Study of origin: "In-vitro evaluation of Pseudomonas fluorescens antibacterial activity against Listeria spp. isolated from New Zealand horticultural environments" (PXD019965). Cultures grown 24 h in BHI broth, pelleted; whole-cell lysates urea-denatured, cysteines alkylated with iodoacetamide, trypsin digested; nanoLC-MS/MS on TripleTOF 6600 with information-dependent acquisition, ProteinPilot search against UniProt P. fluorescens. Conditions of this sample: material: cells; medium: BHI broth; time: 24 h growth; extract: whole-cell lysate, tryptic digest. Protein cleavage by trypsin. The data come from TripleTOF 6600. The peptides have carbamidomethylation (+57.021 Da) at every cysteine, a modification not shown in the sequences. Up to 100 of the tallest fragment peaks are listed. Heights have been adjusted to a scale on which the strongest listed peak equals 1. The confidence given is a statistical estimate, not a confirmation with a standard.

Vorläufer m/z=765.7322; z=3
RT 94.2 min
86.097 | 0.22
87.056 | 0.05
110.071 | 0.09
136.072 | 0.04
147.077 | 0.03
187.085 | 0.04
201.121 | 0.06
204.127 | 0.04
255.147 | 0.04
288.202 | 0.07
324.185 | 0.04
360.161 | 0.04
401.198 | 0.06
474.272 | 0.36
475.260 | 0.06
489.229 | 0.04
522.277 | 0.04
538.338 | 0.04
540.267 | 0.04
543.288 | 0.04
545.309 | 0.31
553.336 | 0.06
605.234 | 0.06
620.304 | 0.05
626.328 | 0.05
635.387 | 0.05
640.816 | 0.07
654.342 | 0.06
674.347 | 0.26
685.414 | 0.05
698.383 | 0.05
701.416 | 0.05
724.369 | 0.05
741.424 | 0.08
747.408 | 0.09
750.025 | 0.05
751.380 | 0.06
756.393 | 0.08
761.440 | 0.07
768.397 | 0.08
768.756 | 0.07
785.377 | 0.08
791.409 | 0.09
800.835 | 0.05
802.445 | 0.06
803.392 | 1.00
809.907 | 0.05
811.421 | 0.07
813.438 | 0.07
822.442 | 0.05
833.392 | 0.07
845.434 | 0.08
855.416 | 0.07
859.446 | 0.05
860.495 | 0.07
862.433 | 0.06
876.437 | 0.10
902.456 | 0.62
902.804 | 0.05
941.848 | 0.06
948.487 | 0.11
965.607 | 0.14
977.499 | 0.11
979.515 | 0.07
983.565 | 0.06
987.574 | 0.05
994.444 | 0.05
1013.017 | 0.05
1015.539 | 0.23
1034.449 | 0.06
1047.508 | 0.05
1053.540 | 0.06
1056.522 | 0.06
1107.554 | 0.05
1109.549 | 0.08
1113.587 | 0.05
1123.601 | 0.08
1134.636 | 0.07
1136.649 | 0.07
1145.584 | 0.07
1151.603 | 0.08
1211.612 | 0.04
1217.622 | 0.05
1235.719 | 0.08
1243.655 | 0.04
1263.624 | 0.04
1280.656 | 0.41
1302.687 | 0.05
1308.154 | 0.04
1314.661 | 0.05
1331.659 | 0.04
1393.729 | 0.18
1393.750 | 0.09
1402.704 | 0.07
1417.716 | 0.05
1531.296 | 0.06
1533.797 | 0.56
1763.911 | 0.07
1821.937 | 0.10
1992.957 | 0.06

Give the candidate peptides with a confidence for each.
GTLELNIHSSVEIVEEAGELR
Assignment confidence: 0.99
Other candidates: n/a

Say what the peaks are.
[(86.097, "L/I immonium"), (87.056, "N immonium"), (110.071, "H immonium"), (288.202, "y2"), (401.198, "b4"), (474.272, "y4"), (545.309, "y5"), (640.816, "b12++"), (674.347, "y6"), (741.424, "b7"), (785.377, "y7-H2O"), (803.392, "y7"), (811.421, "b15++"), (902.456, "y8"), (948.487, "b9-NH3"), (1015.539, "y9"), (1151.603, "b11"), (1243.655, "y11"), (1263.624, "b12-NH3"), (1280.656, "b12"), (1393.729, "b13"), (1417.716, "y13"), (1763.911, "y16-H2O"), (1821.937, "b17")]

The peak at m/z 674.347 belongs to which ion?
The peak at m/z 674.347 belongs to y6, i.e. the last 6 residues (EAGELR), charge 1+.